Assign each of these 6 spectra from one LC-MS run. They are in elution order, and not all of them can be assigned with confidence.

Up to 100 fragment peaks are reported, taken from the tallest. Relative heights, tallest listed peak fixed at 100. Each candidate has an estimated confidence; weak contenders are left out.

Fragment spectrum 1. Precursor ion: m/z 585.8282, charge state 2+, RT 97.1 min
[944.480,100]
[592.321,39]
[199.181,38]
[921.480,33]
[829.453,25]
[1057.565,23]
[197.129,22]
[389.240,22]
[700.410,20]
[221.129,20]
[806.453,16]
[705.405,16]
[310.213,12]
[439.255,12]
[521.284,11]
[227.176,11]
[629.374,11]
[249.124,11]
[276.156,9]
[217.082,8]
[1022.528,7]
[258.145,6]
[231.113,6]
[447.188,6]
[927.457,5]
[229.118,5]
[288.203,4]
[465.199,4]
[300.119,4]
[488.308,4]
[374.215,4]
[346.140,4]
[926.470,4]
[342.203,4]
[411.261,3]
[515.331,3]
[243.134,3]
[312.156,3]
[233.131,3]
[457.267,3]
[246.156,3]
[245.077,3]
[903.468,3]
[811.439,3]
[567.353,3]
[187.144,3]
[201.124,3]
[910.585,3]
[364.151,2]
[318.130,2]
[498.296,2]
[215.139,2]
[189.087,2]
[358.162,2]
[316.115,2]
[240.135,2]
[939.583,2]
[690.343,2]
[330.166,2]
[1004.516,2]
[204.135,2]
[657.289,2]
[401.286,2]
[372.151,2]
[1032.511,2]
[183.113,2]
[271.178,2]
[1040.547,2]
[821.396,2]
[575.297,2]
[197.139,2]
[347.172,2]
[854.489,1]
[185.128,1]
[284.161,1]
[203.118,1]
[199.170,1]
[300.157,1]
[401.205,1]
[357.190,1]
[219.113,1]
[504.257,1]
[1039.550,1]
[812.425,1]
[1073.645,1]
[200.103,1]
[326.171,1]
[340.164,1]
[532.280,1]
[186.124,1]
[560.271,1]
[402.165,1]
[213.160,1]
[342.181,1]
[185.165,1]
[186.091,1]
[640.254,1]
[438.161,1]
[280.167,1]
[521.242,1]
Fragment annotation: y2 at 288.203, y3 at 401.286, y4 at 515.331, y5 at 629.374, y6 at 700.410, y7 at 829.453, y8 at 944.480, y9 at 1057.565, b2 at 227.176, b3 at 342.203, y2-NH3 at 271.178, y7-H2O at 811.439, y7-NH3 at 812.425, y8-H2O at 926.470, y8-NH3 at 927.457, y9-H2O at 1039.550, y9-NH3 at 1040.547, a2 at 199.181, LD-CO internal at 201.124, DE-CO internal at 217.082, LD internal at 229.118, DE internal at 245.077, DEA internal at 316.115, LDE internal at 358.162
Proposed peptides:
#1 ILDEANNIIR, 99%
Monoisotopic mass: 1169.6404 Da; Precursor mass error: +1.2 ppm; Protein match: Gas vesicle protein (CT1907, Q8KB82); Order taken from the database: I9-R10
Further peaks fit a co-eluting peptide: FTDTIAFQAR [z=2] - y2 at 246.156, b2 at 249.124, b3 at 364.151, y3 at 374.215, b4 at 465.199, y4 at 521.284, y5 at 592.321, y6 at 705.405, y7 at 806.453, y8 at 921.480, y9 at 1022.528

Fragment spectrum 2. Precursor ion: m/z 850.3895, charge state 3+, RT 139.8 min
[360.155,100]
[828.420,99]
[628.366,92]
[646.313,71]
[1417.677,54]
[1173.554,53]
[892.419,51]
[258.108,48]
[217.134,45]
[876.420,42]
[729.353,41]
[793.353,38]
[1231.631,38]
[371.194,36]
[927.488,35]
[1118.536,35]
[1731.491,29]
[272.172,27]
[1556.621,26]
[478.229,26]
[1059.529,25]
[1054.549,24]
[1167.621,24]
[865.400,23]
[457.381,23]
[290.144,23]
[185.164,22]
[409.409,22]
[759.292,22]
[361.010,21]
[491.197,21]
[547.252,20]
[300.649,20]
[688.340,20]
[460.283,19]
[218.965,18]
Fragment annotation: y2 at 290.144, y5 at 646.313, y6 at 793.353, y7 at 892.419, b4 at 478.229, y6-CH4SO at 729.353, y7-CH4SO at 828.420, y8-CH4SO at 927.488, y10-CH4SO at 1173.554, y12-CH4SO at 1417.677
Proposed peptides:
#1 GYKEEGTTTTPFDMVVM(+15.99)NELDR, 60%

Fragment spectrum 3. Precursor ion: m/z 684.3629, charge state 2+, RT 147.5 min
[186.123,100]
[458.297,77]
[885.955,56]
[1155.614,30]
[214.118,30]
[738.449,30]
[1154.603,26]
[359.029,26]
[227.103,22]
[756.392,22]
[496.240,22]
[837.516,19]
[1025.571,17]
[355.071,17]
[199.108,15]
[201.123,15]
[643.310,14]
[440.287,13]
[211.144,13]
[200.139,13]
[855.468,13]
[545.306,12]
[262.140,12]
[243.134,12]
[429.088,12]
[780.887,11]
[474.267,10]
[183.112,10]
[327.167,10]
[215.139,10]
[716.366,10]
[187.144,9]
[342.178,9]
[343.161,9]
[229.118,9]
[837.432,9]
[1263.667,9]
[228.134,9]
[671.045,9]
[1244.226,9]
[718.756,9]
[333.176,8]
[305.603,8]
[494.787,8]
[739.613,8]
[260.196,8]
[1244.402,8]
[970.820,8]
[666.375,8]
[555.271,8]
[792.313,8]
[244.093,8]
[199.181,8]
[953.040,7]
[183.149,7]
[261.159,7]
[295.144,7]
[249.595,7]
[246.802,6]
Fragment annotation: y2 at 262.140, y3 at 333.176, y4 at 496.240, y5 at 643.310, y6 at 756.392, y7 at 855.468, y9 at 1025.571, y10 at 1154.603, b2 at 214.118, b3 at 343.161, a2 at 186.123, y10+i at 1155.614
Proposed peptides:
#1 NVEGLVLFYADK, 99%
Monoisotopic mass: 1366.7133 Da; Precursor mass error: -1.5 ppm; Protein match: UvrABC system protein B (uvrB, Q8KC79); Order taken from the database: N1-V2, G4-L5, D11-K12
Further peaks fit a co-eluting peptide: LGLKPSAAVEPLEEREPFEVAGLER [z=4] - y4 at 474.267, y5 at 545.306, b8 at 738.449, b9 at 837.516

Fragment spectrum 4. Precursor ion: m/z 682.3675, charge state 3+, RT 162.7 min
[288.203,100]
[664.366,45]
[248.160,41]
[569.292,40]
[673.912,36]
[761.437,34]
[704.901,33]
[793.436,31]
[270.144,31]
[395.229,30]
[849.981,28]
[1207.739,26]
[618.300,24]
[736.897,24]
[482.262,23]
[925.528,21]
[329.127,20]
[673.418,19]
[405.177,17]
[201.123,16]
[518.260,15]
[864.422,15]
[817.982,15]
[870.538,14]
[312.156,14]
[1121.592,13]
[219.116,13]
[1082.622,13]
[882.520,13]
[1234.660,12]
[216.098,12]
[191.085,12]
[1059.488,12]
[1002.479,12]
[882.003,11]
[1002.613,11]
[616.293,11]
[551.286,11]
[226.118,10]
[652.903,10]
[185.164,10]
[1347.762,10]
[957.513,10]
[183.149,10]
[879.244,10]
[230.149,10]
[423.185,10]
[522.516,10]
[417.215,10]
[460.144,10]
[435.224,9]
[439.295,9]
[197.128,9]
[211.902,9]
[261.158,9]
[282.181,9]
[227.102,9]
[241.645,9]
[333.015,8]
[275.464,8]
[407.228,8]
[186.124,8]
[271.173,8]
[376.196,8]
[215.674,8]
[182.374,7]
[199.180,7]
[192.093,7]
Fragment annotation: y2 at 288.203, y7 at 870.538, y9 at 1082.622, y12(2+) at 736.897, y13(2+) at 793.436, y14(2+) at 849.981, y2-NH3 at 271.173, y12-CH4SO(2+) at 704.901, y13-CH4SO(2+) at 761.437, y14-CH4SO(2+) at 817.982, b3-H2O at 329.127, a2 at 191.085
Proposed peptides:
#1 MSQLLSM(+15.99)RPDLQILDIR, 90%
Monoisotopic mass: 2044.0809 Da; Precursor mass error: -0.1 ppm; Protein match: Porphobilinogen deaminase (hemC, Q8KCJ4); Order taken from the database: M1-Q3, S6-R8, P9-D10, L11-D15, I16-R17

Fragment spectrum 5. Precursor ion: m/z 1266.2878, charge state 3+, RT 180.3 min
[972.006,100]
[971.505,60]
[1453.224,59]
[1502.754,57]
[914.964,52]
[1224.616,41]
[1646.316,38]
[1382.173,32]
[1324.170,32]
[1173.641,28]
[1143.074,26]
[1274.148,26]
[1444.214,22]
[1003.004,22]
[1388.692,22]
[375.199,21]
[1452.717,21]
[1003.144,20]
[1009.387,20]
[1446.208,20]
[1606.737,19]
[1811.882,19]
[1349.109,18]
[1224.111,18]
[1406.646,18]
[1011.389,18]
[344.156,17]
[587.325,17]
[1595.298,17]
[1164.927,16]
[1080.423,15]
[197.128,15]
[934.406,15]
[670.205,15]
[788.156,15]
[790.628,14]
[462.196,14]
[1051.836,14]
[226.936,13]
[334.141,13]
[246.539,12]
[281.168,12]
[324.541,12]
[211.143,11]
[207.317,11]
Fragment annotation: y3 at 375.199, y9 at 1173.641, y9(2+) at 587.325, y15(2+) at 914.964, y16(2+) at 971.505, y20(2+) at 1224.111, y22(2+) at 1324.170, y24(2+) at 1452.717, y26(2+) at 1595.298, b4 at 344.156, b31(2+) at 1811.882, y24-NH3(2+) at 1444.214, y16(2+)+i at 972.006, y20(2+)+i at 1224.616, y24(2+)+i at 1453.224
Proposed peptides:
#1 GTNAYTWVEQTVYINDIPSNELDRWLTIEAER, 90%
Monoisotopic mass: 3795.8380 Da; Precursor mass error: +0.9 ppm; Protein match: Peptidase, M16 family (CT1548, Q8KC77); Order taken from the database: G1-A4, Y5-T6, W7-V8, E9-Q10, T11-V12, Y13-D16, P18-D23, R24-E29, A30-E31

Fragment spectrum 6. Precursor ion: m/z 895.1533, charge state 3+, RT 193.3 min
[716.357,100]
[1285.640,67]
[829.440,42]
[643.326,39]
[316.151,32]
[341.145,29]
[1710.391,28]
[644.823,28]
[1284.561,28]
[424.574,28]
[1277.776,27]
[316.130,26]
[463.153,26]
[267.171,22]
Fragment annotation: y6 at 716.357, y7 at 829.440, b3 at 316.151, b12 at 1285.640, b12(2+) at 643.326, PDQ internal at 341.145
Proposed peptides:
#1 VDTVAEAVKWADIVMILLPDQTQK, 60%

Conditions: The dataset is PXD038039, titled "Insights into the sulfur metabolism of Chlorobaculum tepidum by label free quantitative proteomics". Organism of origin: Chlorobaculum tepidum TLS. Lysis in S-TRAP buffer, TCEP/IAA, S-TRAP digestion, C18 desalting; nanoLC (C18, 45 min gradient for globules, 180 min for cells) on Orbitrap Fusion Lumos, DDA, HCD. The sample: material: whole cell lysate; time: 40 hours post incubation. Digest: trypsin. How were the ions fragmented? By HCD.